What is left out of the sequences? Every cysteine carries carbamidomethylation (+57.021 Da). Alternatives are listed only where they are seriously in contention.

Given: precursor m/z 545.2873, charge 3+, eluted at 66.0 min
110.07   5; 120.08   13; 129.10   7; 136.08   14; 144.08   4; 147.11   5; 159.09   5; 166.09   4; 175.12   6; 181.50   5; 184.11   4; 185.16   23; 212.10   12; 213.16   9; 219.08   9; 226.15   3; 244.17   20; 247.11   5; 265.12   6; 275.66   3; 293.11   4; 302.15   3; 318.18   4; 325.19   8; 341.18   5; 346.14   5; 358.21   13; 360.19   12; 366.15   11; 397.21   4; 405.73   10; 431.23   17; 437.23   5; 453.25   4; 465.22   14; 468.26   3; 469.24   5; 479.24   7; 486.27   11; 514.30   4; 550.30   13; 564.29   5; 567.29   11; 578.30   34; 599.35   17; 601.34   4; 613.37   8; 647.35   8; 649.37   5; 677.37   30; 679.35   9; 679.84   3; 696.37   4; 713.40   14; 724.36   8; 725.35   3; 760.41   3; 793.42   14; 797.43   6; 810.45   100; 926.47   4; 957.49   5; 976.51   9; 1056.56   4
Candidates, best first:
1) LVM(+15.99)AFVM(+15.99)PNLQNPK: 99%
Modifications: oxidation on M3 and oxidation on M7; Molecular formula: C73H120N18O20S2; Precursor error: +2.0 ppm; Matched intensity: 77%; Cleavages seen: 12 of 13; From protein: Rhoptry neck protein 2 (RON2, B6KV60); Species: Toxoplasma gondii; Precursor neutral mass: 1632.840 Da; Residues the ladder does not order: L1-V2
Interpreted peaks:
- immonium F, 120.08
- y1-H2O+, 129.10
- y1+, 147.11
- int PN-CO, 184.11
- a2+, 185.16
- int PN, 212.10
- b2+, 213.16
- int M(+15.99)A, 219.08
- y2-H2O+, 226.15
- y2+, 244.17
- int VM(+15.99), 247.11
- int AFV, 318.18
- int PNL, 325.19
- y3-NH3+, 341.18
- y3+, 358.21
- b3+, 360.19
- int M(+15.99)AF, 366.15
- y7-NH3++, 397.21
- y7++, 405.73
- b4+, 431.23
- int PNLQ, 453.25
- int VM(+15.99)AF, 465.22
- y4-H2O+, 468.26
- y4-NH3+, 469.24
- y4+, 486.27
- b5-CH4SO+, 514.30
- int PNLQN, 567.29
- b5+, 578.30
- y5+, 599.35
- b6-CH4SO+, 613.37
- a6+, 649.37
- b6+, 677.37
- y6-NH3+, 696.37
- y6+, 713.40
- b7-CH4SO+, 760.41
- y7-NH3+, 793.42
- y7+, 810.45
- y8+, 957.49
- y9+, 1056.56

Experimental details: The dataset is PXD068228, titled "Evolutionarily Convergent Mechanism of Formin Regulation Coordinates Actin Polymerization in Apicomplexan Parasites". Organism: Toxoplasma gondii ME49. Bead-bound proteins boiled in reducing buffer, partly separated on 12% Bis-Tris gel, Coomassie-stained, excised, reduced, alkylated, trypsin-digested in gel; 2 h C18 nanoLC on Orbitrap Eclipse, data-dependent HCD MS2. Experimental condition: strain: ME49; extract: in-gel tryptic digest. enzyme=trypsin. Instrument: Orbitrap Eclipse.